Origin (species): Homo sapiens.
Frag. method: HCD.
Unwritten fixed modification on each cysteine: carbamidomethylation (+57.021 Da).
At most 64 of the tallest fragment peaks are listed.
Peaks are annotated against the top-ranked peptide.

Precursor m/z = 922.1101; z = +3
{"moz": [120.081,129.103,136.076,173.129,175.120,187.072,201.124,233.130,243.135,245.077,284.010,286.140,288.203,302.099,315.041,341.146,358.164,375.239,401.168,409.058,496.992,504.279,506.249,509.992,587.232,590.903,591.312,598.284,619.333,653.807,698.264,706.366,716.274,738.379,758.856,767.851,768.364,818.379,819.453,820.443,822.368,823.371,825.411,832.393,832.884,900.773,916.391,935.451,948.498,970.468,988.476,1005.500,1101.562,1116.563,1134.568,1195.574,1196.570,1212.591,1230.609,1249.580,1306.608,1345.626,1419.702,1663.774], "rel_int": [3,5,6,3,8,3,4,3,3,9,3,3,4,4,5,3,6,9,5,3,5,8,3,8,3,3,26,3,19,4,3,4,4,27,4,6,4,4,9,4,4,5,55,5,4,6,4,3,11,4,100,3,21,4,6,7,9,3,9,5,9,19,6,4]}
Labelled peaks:
- y1, 175.12
- y2, 288.20
- y3, 375.24
- y4, 504.28
- y5, 591.31
- y6, 738.38
- y7, 825.41
- y8, 988.48
- y9, 1101.56
- y10, 1230.61
- y11, 1345.63
- y21 2+, 1195.57
- b4, 506.25
- b5, 619.33
- b6, 706.37
- b7, 819.45
- b8, 948.50
- b9, 1005.50
- b10, 1134.57
- b11, 1249.58
- b12, 1306.61
- b12 2+, 653.81
- b13, 1419.70
- b14 2+, 767.85
- b15, 1663.77
- b15 2+, 832.39
- b17 2+, 970.47
- y10-H2O, 1212.59
- b10-H2O, 1116.56
- b14-H2O 2+, 758.86
- b15-H2O 2+, 823.37
- prec-CH4SO 3+, 900.77
- int(IS-CO), 173.13
- int(EG), 187.07
- int(IS), 201.12
- int(LE), 243.14
- int(ED), 245.08
- int(DGL), 286.14
- int(GED), 302.10
- int(LDE), 358.16
- int(DGLD), 401.17
- imm F, 120.08
- imm Y, 136.08
Assignment: KM[Oxidation]VMISLEGEDGLDEIYSFSESLR - about even, 60%; alternatively KMVM[Oxidation]ISLEGEDGLDEIYSFSESLR - about even, 40%
Protein: X-ray repair cross-complementing protein 5 (XRCC5, P13010)
Protein positions: 209-232
Observed mass: 2763.308 Da